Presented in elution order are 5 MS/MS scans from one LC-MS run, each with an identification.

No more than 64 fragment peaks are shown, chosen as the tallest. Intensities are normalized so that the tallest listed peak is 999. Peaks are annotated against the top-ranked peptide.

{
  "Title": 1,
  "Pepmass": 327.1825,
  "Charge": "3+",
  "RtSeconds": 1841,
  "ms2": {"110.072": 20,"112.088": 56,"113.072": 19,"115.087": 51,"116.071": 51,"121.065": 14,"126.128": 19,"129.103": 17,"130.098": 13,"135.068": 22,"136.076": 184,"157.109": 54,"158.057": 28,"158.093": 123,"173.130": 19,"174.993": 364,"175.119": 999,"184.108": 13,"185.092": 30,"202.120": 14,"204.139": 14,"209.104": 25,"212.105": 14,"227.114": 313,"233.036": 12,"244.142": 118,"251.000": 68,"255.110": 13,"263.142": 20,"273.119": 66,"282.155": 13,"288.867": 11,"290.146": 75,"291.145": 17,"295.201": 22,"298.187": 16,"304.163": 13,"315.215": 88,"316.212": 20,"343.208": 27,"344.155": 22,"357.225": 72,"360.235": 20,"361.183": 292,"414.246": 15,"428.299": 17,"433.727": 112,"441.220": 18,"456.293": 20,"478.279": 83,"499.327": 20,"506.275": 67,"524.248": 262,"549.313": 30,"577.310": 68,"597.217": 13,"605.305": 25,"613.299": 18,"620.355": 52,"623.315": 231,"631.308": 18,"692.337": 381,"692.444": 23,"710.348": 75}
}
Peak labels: 175.12 y(1) | 290.15 y(2) | 361.18 y(3) | 524.25 y(4) | 623.32 y(5) | 710.35 y(6) | 433.73 y(7)^2 | 357.23 b(3) | 456.29 b(4) | 157.11 y(1)-H2O | 158.09 y(1)-NH3 | 273.12 y(2)-NH3 | 344.16 y(3)-NH3 | 605.31 y(5)-H2O | 692.34 y(6)-H2O | 428.30 a(4) | 244.14 int. RS | 343.21 int. RSV | 506.28 int. RSVY | 112.09 imm. R-NH3 | 136.08 imm. Y
Sequences that fit:
#1 LRSVYADR (0.99)

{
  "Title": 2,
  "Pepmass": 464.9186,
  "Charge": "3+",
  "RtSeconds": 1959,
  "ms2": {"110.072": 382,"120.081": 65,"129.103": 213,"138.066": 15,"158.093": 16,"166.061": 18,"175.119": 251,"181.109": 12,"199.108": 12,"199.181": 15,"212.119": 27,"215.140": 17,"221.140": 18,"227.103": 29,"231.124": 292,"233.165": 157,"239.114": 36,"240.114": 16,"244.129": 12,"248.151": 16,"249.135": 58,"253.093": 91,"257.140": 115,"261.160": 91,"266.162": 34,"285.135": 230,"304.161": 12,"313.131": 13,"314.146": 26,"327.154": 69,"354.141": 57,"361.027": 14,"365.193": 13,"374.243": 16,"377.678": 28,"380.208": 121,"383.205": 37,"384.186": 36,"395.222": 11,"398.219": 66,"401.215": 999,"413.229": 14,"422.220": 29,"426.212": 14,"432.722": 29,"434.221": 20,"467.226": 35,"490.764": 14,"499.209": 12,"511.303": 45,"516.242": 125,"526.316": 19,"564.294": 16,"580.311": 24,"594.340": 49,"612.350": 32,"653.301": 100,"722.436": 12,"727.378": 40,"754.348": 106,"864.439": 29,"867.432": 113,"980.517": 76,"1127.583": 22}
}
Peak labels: 175.12 y(1) | 304.16 y(2) | 401.22 y(3) | 516.24 y(4) | 653.30 y(5) | 327.15 y(5)^2 | 754.35 y(6) | 377.68 y(6)^2 | 867.43 y(7) | 434.22 y(7)^2 | 980.52 y(8) | 490.76 y(8)^2 | 1127.58 y(9) | 564.29 y(9)^2 | 422.22 y(10)^3 | 266.16 b(2) | 413.23 b(3) | 526.32 b(4) | 158.09 y(1)-NH3 | 383.21 y(3)-H2O | 384.19 y(3)-NH3 | 248.15 b(2)-H2O | 249.14 b(2)-NH3 | 395.22 b(3)-H2O | 722.44 b(6)-H2O | 199.11 int. PE-CO | 215.14 int. LT | 227.10 int. PE | 233.17 int. FI-CO | 239.11 int. TH | 253.09 int. HD | 257.14 int. HF-CO | 261.16 int. FI | 285.14 int. HF | 354.14 int. THD | 374.24 int. FIL | 398.22 int. HFI | 467.23 int. LTHD | 511.30 int. HFIL | 110.07 imm. H | 120.08 imm. F
Sequences that fit:
#1 KHFILTHDPER (0.99)

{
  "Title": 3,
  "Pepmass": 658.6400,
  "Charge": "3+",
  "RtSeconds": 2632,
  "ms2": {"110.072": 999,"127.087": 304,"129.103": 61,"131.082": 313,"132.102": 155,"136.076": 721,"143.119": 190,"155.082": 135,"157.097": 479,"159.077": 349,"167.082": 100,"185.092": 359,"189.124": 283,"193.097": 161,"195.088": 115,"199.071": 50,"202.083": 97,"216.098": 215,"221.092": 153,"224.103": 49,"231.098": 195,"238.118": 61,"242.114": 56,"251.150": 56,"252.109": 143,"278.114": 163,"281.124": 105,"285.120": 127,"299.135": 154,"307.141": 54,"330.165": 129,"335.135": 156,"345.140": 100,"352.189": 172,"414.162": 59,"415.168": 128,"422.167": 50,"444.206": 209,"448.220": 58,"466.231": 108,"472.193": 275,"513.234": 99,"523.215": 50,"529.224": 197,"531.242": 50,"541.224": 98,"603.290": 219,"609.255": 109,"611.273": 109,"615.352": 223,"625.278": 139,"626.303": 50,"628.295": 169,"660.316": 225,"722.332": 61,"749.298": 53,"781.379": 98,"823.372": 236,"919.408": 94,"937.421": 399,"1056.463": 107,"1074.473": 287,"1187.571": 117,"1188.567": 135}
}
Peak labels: 132.10 y(1) | 189.12 y(2) | 352.19 y(3) | 466.23 y(5) | 603.29 y(6) | 660.32 y(7) | 823.37 y(8) | 937.42 y(9) | 1074.47 y(10) | 1187.57 y(11) | 159.08 b(2) | 529.22 y(10)-NH3^2 | 238.12 b(3)-H2O | 541.22 b(6)-H2O | 131.08 a(2) | 127.09 int. GP-CO | 155.08 int. GP | 157.10 int. PS-CO | 167.08 int. PS-H2O | 185.09 int. PS | 193.10 int. YG-CO | 195.09 int. GH | 221.09 int. YG | 224.10 int. GPS-H2O | 231.10 int. TE | 242.11 int. GPS | 251.15 int. IH | 252.11 int. HN | 278.11 int. NY | 330.17 int. TEV | 335.14 int. NYG | 472.19 int. HNYG | 110.07 imm. H | 136.08 imm. Y | 1188.57 y(11) M+1
Sequences that fit:
#1 TGPSN(deam)TEVIHNYGHGGYGL (0.95)

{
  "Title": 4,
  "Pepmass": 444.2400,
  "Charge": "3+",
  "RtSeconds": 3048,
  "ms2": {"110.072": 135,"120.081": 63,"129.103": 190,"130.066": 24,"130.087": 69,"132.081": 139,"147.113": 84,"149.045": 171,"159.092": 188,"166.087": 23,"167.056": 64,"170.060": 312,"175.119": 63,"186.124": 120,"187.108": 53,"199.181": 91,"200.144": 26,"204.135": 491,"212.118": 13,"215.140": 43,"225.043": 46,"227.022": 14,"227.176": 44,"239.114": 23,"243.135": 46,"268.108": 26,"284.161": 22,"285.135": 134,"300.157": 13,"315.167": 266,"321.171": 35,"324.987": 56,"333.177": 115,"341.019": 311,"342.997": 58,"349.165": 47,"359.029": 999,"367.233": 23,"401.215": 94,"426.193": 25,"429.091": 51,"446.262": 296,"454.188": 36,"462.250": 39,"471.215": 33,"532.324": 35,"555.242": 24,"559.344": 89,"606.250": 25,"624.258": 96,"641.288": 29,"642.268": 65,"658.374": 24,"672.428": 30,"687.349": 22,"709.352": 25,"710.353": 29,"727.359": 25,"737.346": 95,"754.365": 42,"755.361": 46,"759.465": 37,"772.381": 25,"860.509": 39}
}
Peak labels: 147.11 y(1) | 204.14 y(2) | 333.18 y(3) | 446.26 y(4) | 559.34 y(5) | 672.43 y(6) | 759.47 y(7) | 860.51 y(8) | 471.22 b(3) | 772.38 b(6) | 129.10 y(1)-H2O | 130.09 y(1)-NH3 | 186.12 y(2)-H2O | 187.11 y(2)-NH3 | 315.17 y(3)-H2O | 641.29 b(5)-H2O | 754.37 b(6)-H2O | 300.16 int. LEG | 110.07 imm. H | 120.08 imm. F | 159.09 imm. W
Sequences that fit:
#1 WFHTSLILEGK (0.90)

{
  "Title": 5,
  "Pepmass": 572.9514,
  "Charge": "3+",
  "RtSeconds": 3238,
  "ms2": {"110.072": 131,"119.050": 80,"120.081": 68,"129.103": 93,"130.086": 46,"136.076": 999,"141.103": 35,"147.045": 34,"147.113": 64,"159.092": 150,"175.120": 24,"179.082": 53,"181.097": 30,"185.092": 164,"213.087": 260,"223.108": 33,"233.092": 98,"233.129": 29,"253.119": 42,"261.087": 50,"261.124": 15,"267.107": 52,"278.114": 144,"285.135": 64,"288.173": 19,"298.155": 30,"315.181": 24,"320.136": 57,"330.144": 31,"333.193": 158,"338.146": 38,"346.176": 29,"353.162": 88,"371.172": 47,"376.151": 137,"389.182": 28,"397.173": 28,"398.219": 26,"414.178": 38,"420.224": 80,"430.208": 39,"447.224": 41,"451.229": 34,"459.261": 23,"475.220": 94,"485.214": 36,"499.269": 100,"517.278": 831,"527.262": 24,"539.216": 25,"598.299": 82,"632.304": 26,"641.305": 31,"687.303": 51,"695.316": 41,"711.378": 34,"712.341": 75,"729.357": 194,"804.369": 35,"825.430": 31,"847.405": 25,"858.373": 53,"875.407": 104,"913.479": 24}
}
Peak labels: 147.11 y(1) | 333.19 y(2) | 420.22 y(3) | 517.28 y(4) | 632.30 y(5) | 729.36 y(6) | 913.48 y(8) | 278.11 b(2) | 804.37 b(6) | 875.41 b(7) | 129.10 y(1)-H2O | 130.09 y(1)-NH3 | 315.18 y(2)-H2O | 499.27 y(4)-H2O | 261.09 b(2)-NH3 | 858.37 b(7)-NH3 | 847.41 a(7) | 185.09 int. PS | 213.09 int. PD | 267.11 int. HE | 285.14 int. FH | 320.14 int. HEA-H2O | 338.15 int. HEA | 353.16 int. PSW-H2O | 371.17 int. PSW | 397.17 int. PDPS | 398.22 int. LFH | 414.18 int. FHE | 451.23 int. HEAI | 485.21 int. FHEA | 527.26 int. LFHE | 110.07 imm. H | 120.08 imm. F | 136.08 imm. Y | 159.09 imm. W
Sequences that fit:
#1 YNLFHEAIPDPSWK (0.99)

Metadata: Sample: Homo sapiens. Which fragmentation method? HCD.